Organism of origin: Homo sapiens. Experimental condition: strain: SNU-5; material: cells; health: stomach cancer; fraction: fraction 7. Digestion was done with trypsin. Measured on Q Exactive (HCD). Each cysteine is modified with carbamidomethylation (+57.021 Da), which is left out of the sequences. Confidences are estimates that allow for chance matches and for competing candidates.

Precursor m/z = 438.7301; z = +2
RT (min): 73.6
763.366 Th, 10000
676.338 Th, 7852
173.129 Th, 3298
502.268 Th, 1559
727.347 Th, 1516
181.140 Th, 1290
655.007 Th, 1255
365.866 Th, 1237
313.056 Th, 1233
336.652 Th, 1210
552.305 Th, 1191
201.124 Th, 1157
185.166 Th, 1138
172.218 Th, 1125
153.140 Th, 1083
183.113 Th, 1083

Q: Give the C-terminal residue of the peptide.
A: The residue is arginine (R).

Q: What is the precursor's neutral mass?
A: From (m/z − 1.00728) × 2 we get 875.446 Da.

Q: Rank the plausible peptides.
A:
#1 LSSSFSSR[Label:13C(6)] 99%

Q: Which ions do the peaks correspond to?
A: 173.129 [a2] | 181.140 [y1] | 183.113 [b2-H2O] | 201.124 [b2] | 502.268 [y4] | 676.338 [y6] | 763.366 [y7]

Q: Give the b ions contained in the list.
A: b2.

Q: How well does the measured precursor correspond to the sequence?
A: Theory gives m/z 438.7295; the error is then +1.4 ppm.

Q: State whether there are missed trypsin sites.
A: The peptide contains none.

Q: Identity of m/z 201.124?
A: Identity of m/z 201.124: b2 - the first 2 residues (LS), charge 1+.